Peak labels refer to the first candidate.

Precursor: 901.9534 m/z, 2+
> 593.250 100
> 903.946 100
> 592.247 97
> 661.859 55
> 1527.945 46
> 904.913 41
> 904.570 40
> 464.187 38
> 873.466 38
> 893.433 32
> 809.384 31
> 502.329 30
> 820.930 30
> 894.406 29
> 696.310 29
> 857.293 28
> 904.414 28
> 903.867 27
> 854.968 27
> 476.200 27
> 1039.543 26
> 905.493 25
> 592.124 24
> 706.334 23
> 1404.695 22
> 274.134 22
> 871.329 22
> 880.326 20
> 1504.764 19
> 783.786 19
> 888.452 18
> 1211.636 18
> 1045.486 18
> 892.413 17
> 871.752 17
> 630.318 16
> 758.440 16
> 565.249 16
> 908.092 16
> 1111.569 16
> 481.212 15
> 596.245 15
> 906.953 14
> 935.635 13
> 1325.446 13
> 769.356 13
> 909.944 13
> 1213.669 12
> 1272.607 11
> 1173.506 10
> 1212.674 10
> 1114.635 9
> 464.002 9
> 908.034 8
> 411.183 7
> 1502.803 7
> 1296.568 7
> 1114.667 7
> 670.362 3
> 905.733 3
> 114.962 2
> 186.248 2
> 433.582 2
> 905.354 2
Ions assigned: 502.33: y4, 758.44: y6, 873.47: y7, 1114.64: y9, 670.36: y11^2+, 1502.80: y12, 464.19: b3, 592.25: b4, 1045.49: b8, 1173.51: b9, 661.86: y11-17^2+, 893.43: parent-17^2+
Peptide call: YHYQPQLDQQTLIR
How sure: 99%
Other possibilities: nothing close
Mods: none; Chemical formula: C81H123N23O24; Calculated monoisotopic mass: 1801.9111 Da; Mass error: -10.5 ppm; Backbone bonds with an ion: 8 of 13; Order taken from the database: Y1-H2, Q6-L7, T11-R14

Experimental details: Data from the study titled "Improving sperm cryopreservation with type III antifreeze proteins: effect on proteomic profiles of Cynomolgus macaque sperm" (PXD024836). Experimental condition: organism: Macaca fascicularis; material: sperm. Proteolysis: trypsin. Instrument = timsTOF Pro.